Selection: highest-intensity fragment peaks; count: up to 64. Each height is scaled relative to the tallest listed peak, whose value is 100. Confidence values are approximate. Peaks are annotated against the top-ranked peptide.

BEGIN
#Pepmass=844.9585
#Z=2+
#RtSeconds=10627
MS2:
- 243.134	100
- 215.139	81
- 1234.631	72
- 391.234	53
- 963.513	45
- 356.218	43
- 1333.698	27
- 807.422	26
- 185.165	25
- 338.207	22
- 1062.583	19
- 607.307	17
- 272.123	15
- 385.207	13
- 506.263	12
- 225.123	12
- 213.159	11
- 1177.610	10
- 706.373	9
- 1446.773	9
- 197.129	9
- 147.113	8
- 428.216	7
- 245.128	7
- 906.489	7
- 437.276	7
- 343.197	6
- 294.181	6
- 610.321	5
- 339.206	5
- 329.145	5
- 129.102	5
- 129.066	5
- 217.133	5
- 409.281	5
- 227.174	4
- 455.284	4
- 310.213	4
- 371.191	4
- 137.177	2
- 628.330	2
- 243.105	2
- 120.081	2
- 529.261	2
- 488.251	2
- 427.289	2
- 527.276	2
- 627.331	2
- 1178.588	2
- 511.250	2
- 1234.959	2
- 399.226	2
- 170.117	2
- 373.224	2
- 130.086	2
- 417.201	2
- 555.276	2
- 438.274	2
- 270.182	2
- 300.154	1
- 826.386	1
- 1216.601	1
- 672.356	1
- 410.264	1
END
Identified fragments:
243.134: b2
215.139: a2
1234.631: y12
391.234: y3
963.513: y9
356.218: b3
1333.698: y13
807.422: y7
185.165: LV-CO internal
338.207: b3-H2O
1062.583: y10
607.307: y5
272.123: VGD internal
385.207: LVGD internal
506.263: y4
225.123: b2-H2O
213.159: LV internal
1177.610: y11
706.373: y6
1446.773: y14
147.113: y1
245.128: PF internal
906.489: y8
437.276: b4-H2O
294.181: y2
329.145: GDVG internal
129.102: y1-H2O
217.133: PF-CO internal
227.174: IL internal
455.284: b4
371.191: VGDV internal
120.081: imm F
488.251: y4-H2O
427.289: a4
627.331: b6
373.224: y3-H2O
130.086: y1-NH3
417.201: TVTD internal
270.182: LVG internal
Top hit: EILVGDVGVTVTDPFK 99%
Modified residues: none | Elemental formula: C77H125N17O25 | Calculated mass: 1687.9033 Da | Matched intensity: 90% | Protein's organism: Taeniopygia guttata | Order not fixed by the main ion series: E1-I2

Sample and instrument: Sample: Taeniopygia guttata. Conditions of this sample: run type: fraction series; extract: RIPA buffer protein extract, SDS-PAGE in-gel tryptic digest. The digesting enzyme was trypsin. Instrument: Q Exactive (fragmentation by HCD).